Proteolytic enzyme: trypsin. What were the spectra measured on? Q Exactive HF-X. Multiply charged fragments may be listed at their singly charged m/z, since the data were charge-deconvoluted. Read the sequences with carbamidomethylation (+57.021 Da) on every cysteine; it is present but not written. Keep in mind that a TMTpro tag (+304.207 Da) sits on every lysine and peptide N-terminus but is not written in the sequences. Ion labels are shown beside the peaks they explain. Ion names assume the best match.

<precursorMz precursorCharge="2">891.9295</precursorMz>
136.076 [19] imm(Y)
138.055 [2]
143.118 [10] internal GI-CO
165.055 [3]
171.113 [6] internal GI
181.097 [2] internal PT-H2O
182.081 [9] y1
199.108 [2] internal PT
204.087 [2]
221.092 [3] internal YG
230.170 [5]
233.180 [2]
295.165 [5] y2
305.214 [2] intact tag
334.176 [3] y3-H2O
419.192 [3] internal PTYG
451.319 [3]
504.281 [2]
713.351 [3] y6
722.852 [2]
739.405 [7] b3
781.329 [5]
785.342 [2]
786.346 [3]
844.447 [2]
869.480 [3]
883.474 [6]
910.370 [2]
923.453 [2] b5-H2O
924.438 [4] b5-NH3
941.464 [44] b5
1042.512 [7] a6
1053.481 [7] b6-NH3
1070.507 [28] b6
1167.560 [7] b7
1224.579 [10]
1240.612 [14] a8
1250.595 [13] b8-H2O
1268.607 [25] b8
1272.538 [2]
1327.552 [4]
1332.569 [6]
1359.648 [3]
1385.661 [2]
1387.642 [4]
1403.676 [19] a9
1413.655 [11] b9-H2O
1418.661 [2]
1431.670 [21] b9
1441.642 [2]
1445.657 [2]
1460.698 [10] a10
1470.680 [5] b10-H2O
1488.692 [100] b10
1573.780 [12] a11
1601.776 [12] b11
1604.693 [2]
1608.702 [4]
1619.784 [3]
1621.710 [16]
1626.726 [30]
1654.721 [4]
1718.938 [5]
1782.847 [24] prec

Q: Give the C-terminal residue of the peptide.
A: Tyrosine, written Y.

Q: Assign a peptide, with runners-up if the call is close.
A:
#1 YRDSDEPTYGIY (99%)